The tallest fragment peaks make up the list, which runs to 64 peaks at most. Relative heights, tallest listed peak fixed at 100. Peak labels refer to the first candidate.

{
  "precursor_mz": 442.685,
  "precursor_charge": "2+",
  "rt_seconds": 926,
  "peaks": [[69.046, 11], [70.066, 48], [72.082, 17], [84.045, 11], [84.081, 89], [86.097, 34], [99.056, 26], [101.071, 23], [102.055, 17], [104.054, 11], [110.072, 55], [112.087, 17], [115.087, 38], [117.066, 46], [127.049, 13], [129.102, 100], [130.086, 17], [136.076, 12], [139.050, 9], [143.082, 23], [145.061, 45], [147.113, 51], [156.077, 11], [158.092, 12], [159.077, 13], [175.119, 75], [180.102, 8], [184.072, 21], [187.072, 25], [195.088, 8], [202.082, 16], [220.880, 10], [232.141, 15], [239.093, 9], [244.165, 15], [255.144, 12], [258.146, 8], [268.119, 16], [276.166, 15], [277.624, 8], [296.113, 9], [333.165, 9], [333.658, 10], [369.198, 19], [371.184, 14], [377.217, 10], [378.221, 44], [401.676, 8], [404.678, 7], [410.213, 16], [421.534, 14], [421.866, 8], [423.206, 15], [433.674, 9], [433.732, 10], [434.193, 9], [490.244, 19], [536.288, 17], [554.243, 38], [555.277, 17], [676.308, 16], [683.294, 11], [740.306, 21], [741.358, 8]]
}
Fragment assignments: y1 +R at 175.119, y2 +T at 276.166, y3 +M[+15.9949] at 423.206, y4 +M at 554.243, y4^2 at 277.624, y5 +E at 683.294, y6 +G at 740.306, b2 +GS at 145.061, b3 +G at 202.082, y1-NH3 at 158.092, y4-CH4SO at 490.244, y6-CH4SO at 676.308, b2-H2O at 127.049, b3-H2O at 184.072, a2 at 117.066, precursor-H2O^2 at 433.674, imm E-H2O at 84.045, imm E at 102.055, imm M at 104.054, imm R-NH3 at 112.087
First choice: GSGEMM[+15.9949]TR (90%) / GSGEM[+15.9949]MTR (10%)
These differ only in where the modification sits.
Modified residues: oxidation on M6
Formula: C32H57N11O14S2
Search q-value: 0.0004
Protein match: Dynamin-like GTPase OPA1, mitochondrial (OPA1, O60313)
Taxon: Homo sapiens
Observed mass: 883.355 Da
Residues whose order the peaks leave open: G1-S2

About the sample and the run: The biological material was derived from Homo sapiens. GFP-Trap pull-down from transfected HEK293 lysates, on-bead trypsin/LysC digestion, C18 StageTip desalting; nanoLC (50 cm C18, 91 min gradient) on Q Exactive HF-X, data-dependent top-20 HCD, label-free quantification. Sample details: strain: HEK293; material: cell lysate; extract: GFP-Trap affinity pull-down. The enzyme used for digestion was trypsin. Spectra from Q Exactive HF-X, fragmentation method HCD.